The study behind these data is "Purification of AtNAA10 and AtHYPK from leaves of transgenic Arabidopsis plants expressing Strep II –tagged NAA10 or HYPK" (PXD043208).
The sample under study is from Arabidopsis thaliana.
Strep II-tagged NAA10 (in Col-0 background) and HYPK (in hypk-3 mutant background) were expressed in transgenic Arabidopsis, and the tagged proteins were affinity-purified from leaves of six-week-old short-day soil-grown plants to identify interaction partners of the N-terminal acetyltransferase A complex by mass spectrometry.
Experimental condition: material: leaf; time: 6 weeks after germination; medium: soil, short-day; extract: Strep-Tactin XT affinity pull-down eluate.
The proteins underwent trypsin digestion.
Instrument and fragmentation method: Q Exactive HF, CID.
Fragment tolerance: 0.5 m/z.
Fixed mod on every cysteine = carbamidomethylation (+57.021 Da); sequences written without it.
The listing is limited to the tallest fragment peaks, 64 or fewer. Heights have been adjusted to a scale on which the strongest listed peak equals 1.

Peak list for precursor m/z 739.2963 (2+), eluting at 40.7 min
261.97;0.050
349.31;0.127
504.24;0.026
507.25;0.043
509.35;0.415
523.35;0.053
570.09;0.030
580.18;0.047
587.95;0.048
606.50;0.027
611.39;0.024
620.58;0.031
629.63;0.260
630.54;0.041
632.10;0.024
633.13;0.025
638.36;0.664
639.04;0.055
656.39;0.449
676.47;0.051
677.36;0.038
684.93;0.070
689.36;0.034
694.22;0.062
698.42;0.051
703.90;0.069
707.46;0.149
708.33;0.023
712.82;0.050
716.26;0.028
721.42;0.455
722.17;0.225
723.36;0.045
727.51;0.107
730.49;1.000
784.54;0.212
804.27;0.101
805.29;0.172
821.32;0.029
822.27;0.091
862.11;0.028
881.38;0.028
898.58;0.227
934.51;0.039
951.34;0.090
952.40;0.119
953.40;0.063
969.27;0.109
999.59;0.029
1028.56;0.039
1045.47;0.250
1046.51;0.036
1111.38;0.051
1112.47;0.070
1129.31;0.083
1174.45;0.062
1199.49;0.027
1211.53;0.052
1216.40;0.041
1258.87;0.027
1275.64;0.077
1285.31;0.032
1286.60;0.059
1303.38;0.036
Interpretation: AMTEM[Oxidation]NGAFCSSR - 99%
PTMs: oxidation on M5
Molecular formula: C57H92N18O22S3
Theoretical neutral mass: 1476.5796 Da
Cleavages seen: 11 of 12
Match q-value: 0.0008
Measured neutral mass: 1476.578 Da
Order taken from the database: S12-R13
Marked peaks:
349.31  y3
509.35  y4
523.35  y9++
580.18  b5
587.95  y10++
629.63  y11-H2O++
638.36  y11++
656.39  y5
676.47  b6-H2O
694.22  b6
703.90  y12++
727.51  y6
730.49  precursor-H2O++
784.54  y7
804.27  b8-H2O
805.29  b8-NH3
822.27  b8
881.38  y8-NH3
898.58  y8
951.34  b9-H2O
952.40  b9-NH3
953.40  b9-NH3 isotope
969.27  b9
1028.56  y9-NH3
1045.47  y9
1046.51  y9 isotope
1111.38  b10-H2O
1112.47  b10-NH3
1129.31  b10
1174.45  y10
1199.49  b11-NH3
1216.40  b11
1286.60  b12-NH3